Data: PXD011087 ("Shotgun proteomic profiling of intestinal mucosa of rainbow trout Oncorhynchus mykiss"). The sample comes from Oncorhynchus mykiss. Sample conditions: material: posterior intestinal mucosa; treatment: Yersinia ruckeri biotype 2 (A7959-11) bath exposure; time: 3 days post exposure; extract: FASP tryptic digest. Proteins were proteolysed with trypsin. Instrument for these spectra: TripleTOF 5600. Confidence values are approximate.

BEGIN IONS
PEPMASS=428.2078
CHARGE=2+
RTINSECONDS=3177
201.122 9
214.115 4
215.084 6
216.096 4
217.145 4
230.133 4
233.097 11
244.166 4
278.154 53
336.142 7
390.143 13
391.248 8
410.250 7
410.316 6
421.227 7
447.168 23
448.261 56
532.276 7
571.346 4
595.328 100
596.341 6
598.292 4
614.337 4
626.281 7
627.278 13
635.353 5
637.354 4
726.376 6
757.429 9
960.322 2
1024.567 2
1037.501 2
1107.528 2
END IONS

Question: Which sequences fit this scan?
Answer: EMFGIMK 98%

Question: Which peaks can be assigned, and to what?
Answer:
233.097  a(2)
278.154  y(2)
390.143  b(3)-H2O
447.168  b(4)-H2O
448.261  y(4)
595.328  y(5)
726.376  y(6)

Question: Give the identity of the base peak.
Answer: At m/z 595.328 the ion is y(5), which denotes the last 5 residues (FGIMK), charge 1+.

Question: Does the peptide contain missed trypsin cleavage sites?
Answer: There are none.

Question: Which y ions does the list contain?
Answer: y2, y4, y5 and y6.